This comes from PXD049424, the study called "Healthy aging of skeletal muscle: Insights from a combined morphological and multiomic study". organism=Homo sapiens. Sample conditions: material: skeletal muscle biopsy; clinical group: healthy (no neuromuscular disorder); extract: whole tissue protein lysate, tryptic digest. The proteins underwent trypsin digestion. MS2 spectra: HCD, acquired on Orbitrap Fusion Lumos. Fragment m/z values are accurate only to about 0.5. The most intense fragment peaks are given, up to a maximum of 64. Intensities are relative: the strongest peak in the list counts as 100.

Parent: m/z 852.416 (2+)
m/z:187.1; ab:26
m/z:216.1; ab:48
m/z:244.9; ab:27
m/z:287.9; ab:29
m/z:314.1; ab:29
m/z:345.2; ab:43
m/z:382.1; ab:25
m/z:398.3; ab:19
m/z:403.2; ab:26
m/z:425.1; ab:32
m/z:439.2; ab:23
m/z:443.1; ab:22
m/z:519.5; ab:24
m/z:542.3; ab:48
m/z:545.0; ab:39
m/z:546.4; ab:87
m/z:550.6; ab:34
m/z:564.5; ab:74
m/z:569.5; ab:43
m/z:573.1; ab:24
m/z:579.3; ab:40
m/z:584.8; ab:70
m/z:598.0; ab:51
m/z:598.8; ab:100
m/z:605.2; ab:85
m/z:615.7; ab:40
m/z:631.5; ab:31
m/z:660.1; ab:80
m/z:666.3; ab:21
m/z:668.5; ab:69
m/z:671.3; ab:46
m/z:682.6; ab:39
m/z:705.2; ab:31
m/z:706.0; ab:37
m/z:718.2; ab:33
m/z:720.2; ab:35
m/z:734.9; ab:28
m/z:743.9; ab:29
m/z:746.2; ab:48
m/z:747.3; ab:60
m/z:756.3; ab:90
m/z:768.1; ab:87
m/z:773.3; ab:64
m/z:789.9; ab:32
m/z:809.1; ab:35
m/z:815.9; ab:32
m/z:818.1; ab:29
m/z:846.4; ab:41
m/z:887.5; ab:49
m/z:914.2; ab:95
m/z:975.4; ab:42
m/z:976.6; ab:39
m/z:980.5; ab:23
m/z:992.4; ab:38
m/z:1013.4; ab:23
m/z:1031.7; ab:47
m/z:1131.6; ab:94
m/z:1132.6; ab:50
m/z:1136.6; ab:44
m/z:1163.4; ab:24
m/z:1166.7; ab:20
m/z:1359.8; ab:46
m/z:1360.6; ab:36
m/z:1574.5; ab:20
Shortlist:
1. SQEDLK[Formyl]EQLAMVER, highly likely, 90%
PTMs: formylation on K6 | Elemental formula: C70H118N20O27S | Calculated monoisotopic mass: 1702.8196 Da | Cleavages seen: 7 of 13
Matched peaks:
216.1,b2
345.2,b3
403.2,y3
443.1,b4-NH3
573.1,b5
809.1,y13++
846.4,y7
975.4,y8
1131.6,y9
1132.6,y9 iso1
1359.8,y11
1360.6,y11 iso1